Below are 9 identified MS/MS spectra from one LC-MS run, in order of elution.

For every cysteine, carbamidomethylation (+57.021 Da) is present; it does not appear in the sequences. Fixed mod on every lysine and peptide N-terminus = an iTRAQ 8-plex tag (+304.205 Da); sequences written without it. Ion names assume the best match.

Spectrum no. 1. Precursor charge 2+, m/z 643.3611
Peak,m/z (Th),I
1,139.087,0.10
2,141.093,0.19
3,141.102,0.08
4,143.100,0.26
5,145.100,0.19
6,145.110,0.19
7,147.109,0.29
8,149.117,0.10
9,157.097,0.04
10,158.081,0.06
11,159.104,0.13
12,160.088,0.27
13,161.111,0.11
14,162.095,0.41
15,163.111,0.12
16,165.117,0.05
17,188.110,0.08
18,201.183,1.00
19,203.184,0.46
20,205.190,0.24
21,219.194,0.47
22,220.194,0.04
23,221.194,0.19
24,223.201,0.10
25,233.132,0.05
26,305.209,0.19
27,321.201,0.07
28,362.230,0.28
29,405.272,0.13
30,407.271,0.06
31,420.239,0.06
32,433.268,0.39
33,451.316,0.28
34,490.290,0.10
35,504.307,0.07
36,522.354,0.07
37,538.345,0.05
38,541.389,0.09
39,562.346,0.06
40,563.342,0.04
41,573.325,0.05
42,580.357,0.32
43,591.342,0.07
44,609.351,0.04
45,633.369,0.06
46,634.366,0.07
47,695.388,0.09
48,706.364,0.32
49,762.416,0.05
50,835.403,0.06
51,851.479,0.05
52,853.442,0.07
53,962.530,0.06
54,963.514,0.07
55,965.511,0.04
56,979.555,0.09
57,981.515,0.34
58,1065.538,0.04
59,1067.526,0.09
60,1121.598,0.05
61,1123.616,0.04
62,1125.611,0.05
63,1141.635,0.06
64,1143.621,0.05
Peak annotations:
305.209,intact tag
362.230,b1+
405.272,a2+
433.268,b2+
451.316,y1+
490.290,b3+
562.346,y2-H2O+
563.342,a4+
573.325,b4-H2O+
580.357,y2+
591.342,b4+
695.388,y3+
706.364,b5+
835.403,b6+
853.442,y5+
ID: GAGTDEK (99%)
Elemental formula: C40[13C]14H92N14[15N]2O19
From protein: Annexin A6 (ANXA6, P08133)
Protein's organism: Homo sapiens
Measured neutral mass: 1284.708 Da

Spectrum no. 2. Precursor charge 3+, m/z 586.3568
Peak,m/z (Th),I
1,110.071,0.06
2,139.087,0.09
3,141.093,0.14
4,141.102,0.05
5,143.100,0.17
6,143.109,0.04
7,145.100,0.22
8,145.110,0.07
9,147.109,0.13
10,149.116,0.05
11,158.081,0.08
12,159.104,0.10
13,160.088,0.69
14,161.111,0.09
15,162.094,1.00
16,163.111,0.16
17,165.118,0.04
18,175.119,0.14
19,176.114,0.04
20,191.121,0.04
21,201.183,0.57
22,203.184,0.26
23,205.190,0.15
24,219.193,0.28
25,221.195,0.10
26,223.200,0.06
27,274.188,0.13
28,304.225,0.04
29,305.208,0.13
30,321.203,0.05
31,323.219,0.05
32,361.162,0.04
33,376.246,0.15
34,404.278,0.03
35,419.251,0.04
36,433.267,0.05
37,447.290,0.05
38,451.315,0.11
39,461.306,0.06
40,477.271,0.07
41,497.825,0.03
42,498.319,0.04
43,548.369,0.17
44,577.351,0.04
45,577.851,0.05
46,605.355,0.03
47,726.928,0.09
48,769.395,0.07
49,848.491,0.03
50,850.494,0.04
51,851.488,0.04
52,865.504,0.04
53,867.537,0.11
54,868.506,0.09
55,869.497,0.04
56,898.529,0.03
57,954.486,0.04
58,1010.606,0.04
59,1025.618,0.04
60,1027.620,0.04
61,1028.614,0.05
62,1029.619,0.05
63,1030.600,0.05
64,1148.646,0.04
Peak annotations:
376.246,b1+
447.290,b2+
451.315,y1+
548.369,y2+
605.355,b7++
ID: AASGEGKPK (90%)
Elemental formula: C56[13C]21H133N20[15N]3O22
From protein: Histone H1.3 (H1-3, P16402)
Position in protein: 112-120
Protein's organism: Homo sapiens
Measured neutral mass: 1756.049 Da

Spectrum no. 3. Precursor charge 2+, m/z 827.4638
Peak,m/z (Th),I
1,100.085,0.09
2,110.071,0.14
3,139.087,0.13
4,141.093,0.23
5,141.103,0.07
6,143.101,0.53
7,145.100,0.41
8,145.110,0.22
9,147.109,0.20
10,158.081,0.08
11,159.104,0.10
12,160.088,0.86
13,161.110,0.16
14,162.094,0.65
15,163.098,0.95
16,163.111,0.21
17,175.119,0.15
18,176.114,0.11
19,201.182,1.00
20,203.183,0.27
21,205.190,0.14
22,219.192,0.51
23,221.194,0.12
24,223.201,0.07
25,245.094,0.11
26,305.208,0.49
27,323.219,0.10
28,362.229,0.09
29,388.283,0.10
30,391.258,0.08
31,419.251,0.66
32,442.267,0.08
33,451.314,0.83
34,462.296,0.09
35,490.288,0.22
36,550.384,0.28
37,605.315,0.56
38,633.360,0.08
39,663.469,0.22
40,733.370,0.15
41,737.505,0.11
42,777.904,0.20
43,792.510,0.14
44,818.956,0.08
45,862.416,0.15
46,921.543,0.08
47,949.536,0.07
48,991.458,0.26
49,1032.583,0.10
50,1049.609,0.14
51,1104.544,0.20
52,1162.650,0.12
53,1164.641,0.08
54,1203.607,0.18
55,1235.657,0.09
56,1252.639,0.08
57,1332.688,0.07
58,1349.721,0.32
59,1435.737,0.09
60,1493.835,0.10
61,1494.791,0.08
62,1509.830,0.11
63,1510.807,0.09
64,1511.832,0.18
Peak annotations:
305.208,intact tag
391.258,a1+
419.251,b1+
451.314,y1+
462.296,a2+
490.288,b2+
550.384,y2+
605.315,b3+
663.469,y3+
733.370,b4+
792.510,y4+
818.956,p-NH3++
862.416,b5+
921.543,y5+
991.458,b6+
1032.583,y6-NH3+
1049.609,y6+
1104.544,b7+
1164.641,y7+
1203.607,b8+
1235.657,y8+
ID: NADQEELVK (99%)
Elemental formula: C57[13C]14H120N18[15N]2O24
From protein: Collagen alpha-3(VI) chain (COL6A3, P12111)
Position in protein: 1372-1380
Protein's organism: Homo sapiens
Measured neutral mass: 1652.913 Da

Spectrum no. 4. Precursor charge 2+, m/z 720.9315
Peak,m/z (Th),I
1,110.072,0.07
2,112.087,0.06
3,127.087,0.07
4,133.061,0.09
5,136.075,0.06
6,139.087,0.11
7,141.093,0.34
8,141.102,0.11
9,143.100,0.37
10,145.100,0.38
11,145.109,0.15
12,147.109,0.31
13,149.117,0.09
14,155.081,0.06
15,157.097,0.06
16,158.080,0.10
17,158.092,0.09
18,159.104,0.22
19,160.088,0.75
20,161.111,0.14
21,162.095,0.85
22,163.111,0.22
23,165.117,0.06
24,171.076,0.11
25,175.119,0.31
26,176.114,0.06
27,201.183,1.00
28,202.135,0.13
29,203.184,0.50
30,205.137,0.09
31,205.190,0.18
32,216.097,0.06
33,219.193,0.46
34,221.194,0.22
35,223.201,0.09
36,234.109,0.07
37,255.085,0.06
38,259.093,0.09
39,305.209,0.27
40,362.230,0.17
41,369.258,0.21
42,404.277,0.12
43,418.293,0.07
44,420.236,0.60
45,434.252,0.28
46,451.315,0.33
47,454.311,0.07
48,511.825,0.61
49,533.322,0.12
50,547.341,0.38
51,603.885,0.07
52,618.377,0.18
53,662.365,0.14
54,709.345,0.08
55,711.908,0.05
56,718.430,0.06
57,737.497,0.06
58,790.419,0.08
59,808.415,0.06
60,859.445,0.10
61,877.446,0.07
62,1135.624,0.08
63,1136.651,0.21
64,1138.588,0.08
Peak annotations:
305.209,intact tag
420.236,b1+
451.315,y1+
533.322,b2+
662.365,b3+
711.908,p-H2O++
790.419,b4+
859.445,b5-H2O+
877.446,b5+
ID: DIEQSIK (90%)
Elemental formula: C49[13C]14H109N15[15N]2O20
From protein: Annexin A4 (ANXA4, P09525)
Position in protein: 219-225
Protein's organism: Homo sapiens
Measured neutral mass: 1439.848 Da

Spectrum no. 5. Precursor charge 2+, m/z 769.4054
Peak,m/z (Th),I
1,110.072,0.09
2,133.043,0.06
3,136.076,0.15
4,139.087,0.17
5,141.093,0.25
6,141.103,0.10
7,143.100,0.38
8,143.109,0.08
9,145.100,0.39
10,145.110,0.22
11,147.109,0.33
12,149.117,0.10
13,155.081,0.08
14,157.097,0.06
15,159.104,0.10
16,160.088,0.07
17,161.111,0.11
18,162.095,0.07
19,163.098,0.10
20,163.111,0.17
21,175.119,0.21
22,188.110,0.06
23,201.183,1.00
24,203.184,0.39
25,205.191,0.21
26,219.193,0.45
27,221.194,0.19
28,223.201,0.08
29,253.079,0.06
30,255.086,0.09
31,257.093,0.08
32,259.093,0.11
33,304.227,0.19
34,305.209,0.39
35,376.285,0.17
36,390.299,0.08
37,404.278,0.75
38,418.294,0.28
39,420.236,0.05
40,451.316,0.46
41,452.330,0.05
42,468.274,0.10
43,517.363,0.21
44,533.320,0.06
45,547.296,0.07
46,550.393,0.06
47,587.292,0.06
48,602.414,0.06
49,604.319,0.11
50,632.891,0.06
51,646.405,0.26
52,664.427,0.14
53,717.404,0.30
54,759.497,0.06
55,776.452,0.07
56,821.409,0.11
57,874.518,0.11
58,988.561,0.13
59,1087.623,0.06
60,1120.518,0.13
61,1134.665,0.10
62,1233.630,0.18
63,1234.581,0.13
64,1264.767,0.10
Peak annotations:
133.043,imm C(cam)
175.119,y1+
390.299,a1+
418.294,b1+
547.296,y5+
587.292,y6-NH3+
604.319,y6+
717.404,y7+
821.409,b4+
1120.518,y10+
ID: LCQDLGPGAFR (90%)
Elemental formula: C60[13C]7H108N19[15N]O19S
From protein: Alpha-2-antiplasmin (SERPINF2, P08697)
Position in protein: 151-161
Protein's organism: Homo sapiens
Measured neutral mass: 1536.796 Da

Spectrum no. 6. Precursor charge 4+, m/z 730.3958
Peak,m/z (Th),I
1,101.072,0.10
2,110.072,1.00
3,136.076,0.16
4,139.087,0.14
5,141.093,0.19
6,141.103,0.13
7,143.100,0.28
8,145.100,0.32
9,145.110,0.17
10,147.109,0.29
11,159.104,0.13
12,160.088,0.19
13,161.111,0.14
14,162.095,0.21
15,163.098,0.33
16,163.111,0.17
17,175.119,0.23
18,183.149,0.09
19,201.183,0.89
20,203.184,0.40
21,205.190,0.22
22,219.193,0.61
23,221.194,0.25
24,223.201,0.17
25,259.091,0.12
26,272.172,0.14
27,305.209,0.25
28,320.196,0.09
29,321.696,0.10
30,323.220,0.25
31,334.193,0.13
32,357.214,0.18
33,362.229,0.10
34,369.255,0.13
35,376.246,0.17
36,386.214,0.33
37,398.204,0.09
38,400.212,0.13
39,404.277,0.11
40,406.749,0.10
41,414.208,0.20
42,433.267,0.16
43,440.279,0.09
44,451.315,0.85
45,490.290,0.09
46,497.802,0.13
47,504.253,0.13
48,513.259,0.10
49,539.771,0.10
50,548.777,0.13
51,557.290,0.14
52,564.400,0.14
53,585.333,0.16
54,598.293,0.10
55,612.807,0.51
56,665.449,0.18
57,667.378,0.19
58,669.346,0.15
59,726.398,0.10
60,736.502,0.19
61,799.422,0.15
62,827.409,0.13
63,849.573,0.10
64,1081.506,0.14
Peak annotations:
101.072,imm Q
175.119,y1+
272.172,y2+
305.209,intact tag
369.255,b1++
386.214,y3+
585.333,b5++
598.293,y5+
799.422,b9++
ID: KSESEVEEAAAIIAQRPDNPR (90%)
Elemental formula: C110[13C]14H208N36[15N]2O42
From protein: Drebrin (DBN1, Q16643)
Position in protein: 271-291
Protein's organism: Homo sapiens
Measured neutral mass: 2917.554 Da
Probably co-isolated: AGPHCPTAQLIATLK, charge 3, m/z 729.42; its peaks: b2+ 433.267, y1+ 451.315, y2+ 564.400, y3+ 665.449, b4+ 667.378, b5+ 827.409, y5+ 849.573

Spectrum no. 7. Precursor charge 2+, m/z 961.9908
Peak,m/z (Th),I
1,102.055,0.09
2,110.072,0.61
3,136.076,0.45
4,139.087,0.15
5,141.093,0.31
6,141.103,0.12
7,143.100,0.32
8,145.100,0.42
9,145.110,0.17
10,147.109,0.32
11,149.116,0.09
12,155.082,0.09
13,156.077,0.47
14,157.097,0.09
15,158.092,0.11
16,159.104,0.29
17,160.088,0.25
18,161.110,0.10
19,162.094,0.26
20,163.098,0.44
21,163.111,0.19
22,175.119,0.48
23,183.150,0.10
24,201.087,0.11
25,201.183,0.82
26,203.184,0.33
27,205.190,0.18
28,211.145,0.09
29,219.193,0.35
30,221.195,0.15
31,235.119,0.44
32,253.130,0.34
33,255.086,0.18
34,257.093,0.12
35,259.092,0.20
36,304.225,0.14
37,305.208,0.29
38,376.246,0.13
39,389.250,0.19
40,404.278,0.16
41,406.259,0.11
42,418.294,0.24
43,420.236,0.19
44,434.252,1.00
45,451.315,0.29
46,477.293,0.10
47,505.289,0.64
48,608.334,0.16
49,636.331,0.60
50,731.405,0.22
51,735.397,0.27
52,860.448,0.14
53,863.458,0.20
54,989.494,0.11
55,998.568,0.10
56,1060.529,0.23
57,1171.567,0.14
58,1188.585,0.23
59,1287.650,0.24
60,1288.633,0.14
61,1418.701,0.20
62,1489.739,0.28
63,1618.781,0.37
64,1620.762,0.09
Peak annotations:
102.055,imm E
158.092,y1-NH3+
175.119,y1+
389.250,y3+
406.259,a1+
434.252,b1+
477.293,a2+
505.289,b2+
608.334,a3+
636.331,b3+
731.405,y7+
735.397,b4+
860.448,y8+
863.458,b5+
989.494,y9+
1060.529,y10+
1171.567,y11-NH3+
1188.585,y11+
1287.650,y12+
1418.701,y13+
1489.739,y14+
ID: EAMVQAEEAAAEITR (99%)
Elemental formula: C73[13C]7H135N22[15N]O29S
From protein: Nucleolar protein 56 (NOP56, O00567)
Position in protein: 423-437
Protein's organism: Homo sapiens
Measured neutral mass: 1921.967 Da

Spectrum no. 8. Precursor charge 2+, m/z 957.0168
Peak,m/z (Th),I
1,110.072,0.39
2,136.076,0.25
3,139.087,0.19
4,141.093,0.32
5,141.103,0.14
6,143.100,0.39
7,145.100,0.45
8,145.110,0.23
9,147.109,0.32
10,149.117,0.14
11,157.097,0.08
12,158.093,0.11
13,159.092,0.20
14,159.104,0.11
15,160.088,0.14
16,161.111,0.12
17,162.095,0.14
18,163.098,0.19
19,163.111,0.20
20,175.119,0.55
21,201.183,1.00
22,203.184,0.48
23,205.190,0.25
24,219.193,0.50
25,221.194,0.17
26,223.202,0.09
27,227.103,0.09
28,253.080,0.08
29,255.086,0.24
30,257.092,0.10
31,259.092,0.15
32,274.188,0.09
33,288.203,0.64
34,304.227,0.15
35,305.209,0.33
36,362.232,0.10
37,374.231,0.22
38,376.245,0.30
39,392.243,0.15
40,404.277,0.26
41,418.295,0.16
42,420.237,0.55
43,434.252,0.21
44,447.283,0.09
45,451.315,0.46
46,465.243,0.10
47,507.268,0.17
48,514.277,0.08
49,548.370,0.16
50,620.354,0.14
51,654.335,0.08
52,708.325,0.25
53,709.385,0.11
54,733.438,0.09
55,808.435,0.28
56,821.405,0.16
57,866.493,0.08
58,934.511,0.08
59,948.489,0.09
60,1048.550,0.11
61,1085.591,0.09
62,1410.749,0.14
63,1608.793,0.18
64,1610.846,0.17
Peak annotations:
159.092,imm W
451.315,y1+
465.243,b1+
708.325,b3+
821.405,b4+
934.511,b5+
1048.550,b6+
ID: CNEIINWLDK (90%)
Elemental formula: C71[13C]14H137N21[15N]2O24S
From protein: Heat shock cognate 71 kDa protein (HSPA8, P11142)
Position in protein: 574-583
Protein's organism: Homo sapiens
Measured neutral mass: 1912.019 Da

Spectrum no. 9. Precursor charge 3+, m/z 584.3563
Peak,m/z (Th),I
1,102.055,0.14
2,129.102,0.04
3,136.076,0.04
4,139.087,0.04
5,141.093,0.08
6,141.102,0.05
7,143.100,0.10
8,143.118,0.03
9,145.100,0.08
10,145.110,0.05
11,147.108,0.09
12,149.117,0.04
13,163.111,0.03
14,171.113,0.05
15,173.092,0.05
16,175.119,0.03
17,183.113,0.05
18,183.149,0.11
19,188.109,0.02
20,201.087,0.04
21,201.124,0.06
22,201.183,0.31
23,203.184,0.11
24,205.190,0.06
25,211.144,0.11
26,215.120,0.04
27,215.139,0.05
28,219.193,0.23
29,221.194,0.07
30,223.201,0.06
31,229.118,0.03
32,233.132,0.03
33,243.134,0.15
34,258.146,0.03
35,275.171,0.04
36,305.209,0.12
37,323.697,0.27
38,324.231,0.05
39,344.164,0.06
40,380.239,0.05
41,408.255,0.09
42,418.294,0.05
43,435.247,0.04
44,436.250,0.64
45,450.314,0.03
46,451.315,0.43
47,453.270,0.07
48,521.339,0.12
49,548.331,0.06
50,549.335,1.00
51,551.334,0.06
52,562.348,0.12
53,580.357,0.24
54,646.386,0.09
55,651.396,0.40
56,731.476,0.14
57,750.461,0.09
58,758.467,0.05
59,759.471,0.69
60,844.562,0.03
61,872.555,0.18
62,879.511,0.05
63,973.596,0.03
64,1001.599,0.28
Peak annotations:
102.055,imm E
143.118,int(VA-CO)
171.113,int(VA)
173.092,int(AE-CO)
183.149,int(LP-CO)
201.087,int(AE)
201.124,int(EV-CO)
211.144,int(LP)
215.139,int(LE-CO)
229.118,int(EV)
243.134,int(LE)
305.209,intact tag
408.255,a1+
436.250,b1+
451.315,y1+
453.270,int(PLLE)
521.339,a2+
549.335,b2+
562.348,y2-H2O+
580.357,y2+
646.386,b3+
651.396,y3+
731.476,a4+
750.461,y4+
759.471,b4+
844.562,a5+
872.555,b5+
879.511,y5+
973.596,a6+
1001.599,b6+
ID: MLPLLEVAEK (99%)
Elemental formula: C66[13C]14H139N17[15N]2O21S
From protein: Olfactomedin-like protein 3 (OLFML3, Q9NRN5)
Position in protein: 62-71
Protein's organism: Homo sapiens
Measured neutral mass: 1750.047 Da

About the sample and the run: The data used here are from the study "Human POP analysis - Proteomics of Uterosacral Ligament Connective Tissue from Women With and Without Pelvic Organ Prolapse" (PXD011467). The sample was prepared from Homo sapiens. Proteolysis was carried out with trypsin. Recorded on Q Exactive.